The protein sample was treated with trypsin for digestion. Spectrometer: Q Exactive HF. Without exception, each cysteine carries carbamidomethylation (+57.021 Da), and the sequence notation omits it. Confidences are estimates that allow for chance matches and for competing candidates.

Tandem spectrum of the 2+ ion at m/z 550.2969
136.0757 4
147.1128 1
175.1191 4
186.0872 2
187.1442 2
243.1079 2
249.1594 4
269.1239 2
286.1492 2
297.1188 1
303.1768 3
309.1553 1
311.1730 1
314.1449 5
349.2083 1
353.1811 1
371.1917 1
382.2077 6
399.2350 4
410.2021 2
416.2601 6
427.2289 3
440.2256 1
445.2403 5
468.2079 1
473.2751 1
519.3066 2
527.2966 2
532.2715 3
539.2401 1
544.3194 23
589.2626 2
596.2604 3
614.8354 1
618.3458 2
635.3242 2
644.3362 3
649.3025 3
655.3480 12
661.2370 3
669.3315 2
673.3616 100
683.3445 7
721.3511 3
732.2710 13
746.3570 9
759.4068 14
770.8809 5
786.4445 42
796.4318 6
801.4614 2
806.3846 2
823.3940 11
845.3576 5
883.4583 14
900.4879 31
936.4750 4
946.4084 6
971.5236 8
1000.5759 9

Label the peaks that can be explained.
673.3616 y5 | 786.4445 y6 | 900.4879 y7 | 544.3194 y4 | 883.4583 y7-NH3 | 655.3480 y5-H2O | 971.5236 y8 | 416.2601 y3 | 314.1449 b4 | 175.1191 y1 | 399.2350 y3-NH3 | 303.1768 y2 | 427.2289 b5 | 243.1079 internal-GAN | 410.2021 b5-NH3 | 286.1492 y2-NH3 | 527.2966 y4-NH3 | 186.0872 internal-AN | 297.1188 b4-NH3 | 539.2401 b6-NH3 | 353.1811 internal-IEQ-H2O | 371.1917 internal-IEQ

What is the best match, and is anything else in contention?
{"AGANIEQLQR": 0.99}

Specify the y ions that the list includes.
y1, y2, y3, y4, y5, y6, y7 and y8.

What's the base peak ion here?
What appears at m/z 673.3616 is y5, namely the last 5 residues (EQLQR), charge 1+.

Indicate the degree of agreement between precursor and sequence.
Compared with the calculated m/z (550.2964), the error amounts to +1.0 ppm.

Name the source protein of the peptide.
K Homology domain-containing protein (CHLRE_16g672750v5, A8J3F8), residues 61 to 70.